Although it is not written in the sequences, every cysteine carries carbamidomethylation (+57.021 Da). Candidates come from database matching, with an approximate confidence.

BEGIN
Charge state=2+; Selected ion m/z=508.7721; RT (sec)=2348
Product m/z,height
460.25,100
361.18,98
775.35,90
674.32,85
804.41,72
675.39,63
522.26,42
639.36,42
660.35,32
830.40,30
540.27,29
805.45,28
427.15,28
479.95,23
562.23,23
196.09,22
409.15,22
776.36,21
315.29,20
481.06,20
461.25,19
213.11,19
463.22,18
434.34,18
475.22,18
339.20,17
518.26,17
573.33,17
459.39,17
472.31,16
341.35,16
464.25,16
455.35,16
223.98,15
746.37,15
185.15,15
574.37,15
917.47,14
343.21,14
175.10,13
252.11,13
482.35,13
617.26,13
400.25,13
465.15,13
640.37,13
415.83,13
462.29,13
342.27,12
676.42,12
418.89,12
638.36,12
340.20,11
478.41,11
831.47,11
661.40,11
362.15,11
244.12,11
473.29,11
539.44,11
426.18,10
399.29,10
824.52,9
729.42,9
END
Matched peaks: y1+ = 175.10, b3+ = 244.12, a4+ = 315.29, b4+ = 343.21, b5+ = 400.25, y8++ = 415.83, y9++ = 459.39, y4+ = 518.26, y5+ = 617.26, y6+ = 674.32, b8+ = 729.42, y8+ = 830.40, y8+ isotope = 831.47, y9+ = 917.47
Match: VSGVGVDS[+27.9949]IR (confidence 0.40)
Precursor neutral mass: 1015.530 Da

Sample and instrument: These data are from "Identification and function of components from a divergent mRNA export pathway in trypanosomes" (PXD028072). Organism(s): Trypanosoma cruzi Dm28c. The proteins underwent trypsin digestion. Analysis was carried out on LTQ Orbitrap XL ETD. Fragment masses are of low resolution, good to about 0.5 m/z.